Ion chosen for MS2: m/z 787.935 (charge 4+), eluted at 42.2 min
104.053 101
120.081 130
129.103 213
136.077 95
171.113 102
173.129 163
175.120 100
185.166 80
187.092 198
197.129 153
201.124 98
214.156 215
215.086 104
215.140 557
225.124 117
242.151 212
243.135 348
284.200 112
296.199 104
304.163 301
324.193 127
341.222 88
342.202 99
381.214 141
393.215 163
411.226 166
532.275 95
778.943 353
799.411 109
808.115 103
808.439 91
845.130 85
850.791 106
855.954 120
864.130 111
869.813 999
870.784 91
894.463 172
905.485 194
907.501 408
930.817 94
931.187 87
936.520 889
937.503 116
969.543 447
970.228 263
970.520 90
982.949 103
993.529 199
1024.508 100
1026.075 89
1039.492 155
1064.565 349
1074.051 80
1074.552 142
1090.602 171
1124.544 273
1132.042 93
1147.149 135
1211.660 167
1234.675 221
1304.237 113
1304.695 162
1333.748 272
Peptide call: ELVSLGQELELKVLSFDRDSQKVSLGMK - fairly high, 90%
Chemical formula: C138H234N36O45S; Explained intensity: 52%; Bond coverage: 13 of 27; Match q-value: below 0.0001; From protein: Small ribosomal subunit protein bS1 (rpsA, Q726F8); Protein positions: 249-276; Taxon: Nitratidesulfovibrio vulgaris; Precursor neutral mass: 3147.711 Da; Residues the ladder does not order: E1-L2, S15-K28
Peak assignments:
104.053 101 immonium M
120.081 130 immonium F
129.103 213 y1-H2O+
136.077 95 none
171.113 102 int. LG
173.129 163 int. SL-CO
175.120 100 none
185.166 80 none
187.092 198 none
197.129 153 none
201.124 98 int. SL
214.156 215 none
215.086 104 none
215.140 557 a2+
225.124 117 b2-H2O+
242.151 212 none
243.135 348 b2+
284.200 112 none
296.199 104 none
304.163 301 none
324.193 127 b3-H2O+
341.222 88 none
342.202 99 b3+
381.214 141 none
393.215 163 none
411.226 166 b4-H2O+
532.275 95 none
778.943 353 none
799.411 109 y14++
808.115 103 y21+++
808.439 91 none
845.130 85 none
850.791 106 y22+++
855.954 120 y15++
864.130 111 none
869.813 999 y23+++
870.784 91 none
894.463 172 none
905.485 194 y16++
907.501 408 y24+++
930.817 94 none
931.187 87 none
936.520 889 y25+++
937.503 116 none
969.543 447 b9+
970.228 263 none
970.520 90 none
982.949 103 none
993.529 199 none
1024.508 100 none
1026.075 89 y18++
1039.492 155 none
1064.565 349 none
1074.051 80 none
1074.552 142 y10-H2O+
1090.602 171 y19++
1124.544 273 none
1132.042 93 none
1147.149 135 y20++
1211.660 167 b11+
1234.675 221 none
1304.237 113 none
1304.695 162 none
1333.748 272 none
Probably co-isolated: QIVGLAVDYVDAIAK (2+), giving b2+ 242.151, b3+ 341.222, y8+ 894.463, y9+ 993.529, y10+ 1064.565, y12+ 1234.675, y13+ 1333.748

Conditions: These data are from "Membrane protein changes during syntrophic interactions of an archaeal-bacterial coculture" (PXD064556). The study's record names Nitratidesulfovibrio vulgaris str. Hildenborough and Methanococcus maripaludis S2. Experimental condition: material: whole cells; medium: CCMA medium, anaerobic, 37 °C; time: stationary phase. Digest: trypsin. MS instrument: Orbitrap Exploris 480 | fragmentation: HCD.